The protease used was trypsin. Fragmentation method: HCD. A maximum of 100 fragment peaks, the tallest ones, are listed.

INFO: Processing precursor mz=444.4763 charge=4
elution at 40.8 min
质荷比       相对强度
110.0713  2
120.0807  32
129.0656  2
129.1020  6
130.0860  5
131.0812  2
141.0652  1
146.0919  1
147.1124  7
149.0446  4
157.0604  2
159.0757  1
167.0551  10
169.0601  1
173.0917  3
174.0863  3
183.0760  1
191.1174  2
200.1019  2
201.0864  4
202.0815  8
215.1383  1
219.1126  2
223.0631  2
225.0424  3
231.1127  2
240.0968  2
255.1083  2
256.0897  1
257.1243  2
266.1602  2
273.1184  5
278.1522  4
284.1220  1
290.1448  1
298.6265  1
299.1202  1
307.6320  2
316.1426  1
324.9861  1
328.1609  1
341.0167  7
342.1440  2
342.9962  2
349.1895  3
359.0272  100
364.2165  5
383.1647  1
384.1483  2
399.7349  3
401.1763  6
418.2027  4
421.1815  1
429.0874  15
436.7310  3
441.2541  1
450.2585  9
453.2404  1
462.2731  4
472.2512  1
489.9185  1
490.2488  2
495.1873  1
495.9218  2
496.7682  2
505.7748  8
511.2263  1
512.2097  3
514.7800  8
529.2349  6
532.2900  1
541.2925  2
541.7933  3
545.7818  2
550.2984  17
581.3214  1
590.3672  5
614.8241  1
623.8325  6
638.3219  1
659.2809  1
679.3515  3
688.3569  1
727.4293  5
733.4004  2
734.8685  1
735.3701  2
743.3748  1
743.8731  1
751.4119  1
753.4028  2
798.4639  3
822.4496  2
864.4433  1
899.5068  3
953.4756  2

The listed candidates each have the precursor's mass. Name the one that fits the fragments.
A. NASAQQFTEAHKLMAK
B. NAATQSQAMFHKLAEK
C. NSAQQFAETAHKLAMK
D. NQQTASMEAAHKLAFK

Answer: C (NSAQQFAETAHKLAMK). Matched fragment ions of the b and y series: 10 for A, 2 for B, 18 for C and 1 for D.

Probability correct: 99%
Interpreted peaks: {"F immonium": 120.0807, "y10(2+)": 550.2984, "y8(2+)": 450.2585, "b2": 202.0815, "y9(2+)": 514.7800, "y9-18(2+)": 505.7748, "y1": 147.1124, "b5": 529.2349, "y11(2+)": 623.8325, "y1-18": 129.1020, "b4": 401.1763, "y6": 727.4293, "y6(2+)": 364.2165, "b3": 273.1184, "y1-17": 130.0860, "y5": 590.3672, "y2": 278.1522, "y4": 462.2731, "internal AE": 201.0864, "y12-17(2+)": 679.3515, "internal TA": 173.0917, "y3": 349.1895, "y10-18(2+) isotope": 541.7933, "a2": 174.0863, "y7": 798.4639, "y8": 899.5068, "b5-17": 512.2097, "y7(2+)": 399.7349, "internal AQ": 200.1019, "y10-18(2+)": 541.2925, "H immonium": 110.0713, "internal FA-28": 191.1174, "b4-17": 384.1483, "internal FA": 219.1126, "internal QQ": 257.1243, "internal HK": 266.1602, "b3-18": 255.1083, "internal SA-28": 131.0812, "y13-17(2+) isotope": 743.8731, "b5-18": 511.2263, "b4-18": 383.1647, "b3-17": 256.0897, "y13-17(2+)": 743.3748, "internal AE-18": 183.0760, "y8-18(2+)": 441.2541, "internal SA": 159.0757, "b6-17": 659.2809, "y11-18(2+)": 614.8241, "internal AQQ": 328.1609, "internal SA-18": 141.0652}